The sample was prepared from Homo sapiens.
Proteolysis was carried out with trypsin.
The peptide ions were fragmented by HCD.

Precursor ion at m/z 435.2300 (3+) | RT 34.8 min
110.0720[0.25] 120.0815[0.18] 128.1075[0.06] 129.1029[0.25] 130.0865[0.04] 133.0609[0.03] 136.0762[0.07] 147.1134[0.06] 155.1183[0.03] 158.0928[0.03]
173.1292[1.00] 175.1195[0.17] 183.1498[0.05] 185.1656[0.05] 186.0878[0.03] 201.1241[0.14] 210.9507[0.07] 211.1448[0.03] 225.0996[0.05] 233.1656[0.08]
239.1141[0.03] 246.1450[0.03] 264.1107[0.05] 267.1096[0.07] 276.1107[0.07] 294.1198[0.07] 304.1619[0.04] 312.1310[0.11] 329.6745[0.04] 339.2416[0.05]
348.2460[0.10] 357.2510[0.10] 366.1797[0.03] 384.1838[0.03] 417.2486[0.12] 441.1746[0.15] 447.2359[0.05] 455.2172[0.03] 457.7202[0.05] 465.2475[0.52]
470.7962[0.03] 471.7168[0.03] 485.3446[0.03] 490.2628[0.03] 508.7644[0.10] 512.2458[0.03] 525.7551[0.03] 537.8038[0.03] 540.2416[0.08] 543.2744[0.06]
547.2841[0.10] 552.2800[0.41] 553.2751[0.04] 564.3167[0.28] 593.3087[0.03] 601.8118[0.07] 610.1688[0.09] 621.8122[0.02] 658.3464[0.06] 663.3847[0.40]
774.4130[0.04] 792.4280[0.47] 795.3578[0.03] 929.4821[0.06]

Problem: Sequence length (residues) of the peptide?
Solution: 11 residues.

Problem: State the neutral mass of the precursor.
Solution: A neutral mass of 1302.668 Da follows from (m/z − 1.00728) × 3.

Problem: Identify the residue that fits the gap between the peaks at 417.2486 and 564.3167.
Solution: The match is phenylalanine (F): gap 147.0681, residue mass 147.0684.

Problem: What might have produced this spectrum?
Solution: TVSSHEVFLQ[Deamidated]R - 0.99

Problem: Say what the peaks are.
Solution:
y1 +R 175.1195
y2 +Q[Deamidated] 304.1619
y3 +L 417.2486
y4 +F 564.3167
y5 +V 663.3847
y6 +E 792.4280
y7 +H 929.4821
y7 2+ 465.2475
y8 2+ +S 508.7644
y9 2+ +S 552.2800
y10 2+ +V 601.8118
b2 +TV 201.1241
b5 +SSH 512.2458
y1-NH3 158.0928
y4-NH3 547.2841
y6-H2O 774.4130
y9-H2O 2+ 543.2744
a2 173.1292
int SH 225.0996
int HE-CO 239.1141
int HE 267.1096
int SSH-H2O 294.1198
int SSH 312.1310
int HEV 366.1797
int SSHE 441.1746
imm. H 110.0720
imm. F 120.0815

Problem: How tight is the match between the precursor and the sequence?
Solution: Computed m/z 435.2262, giving +8.7 ppm error.

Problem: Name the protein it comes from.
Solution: Sorting nexin-5 (SNX5, Q9Y5X3), residues 139 to 149.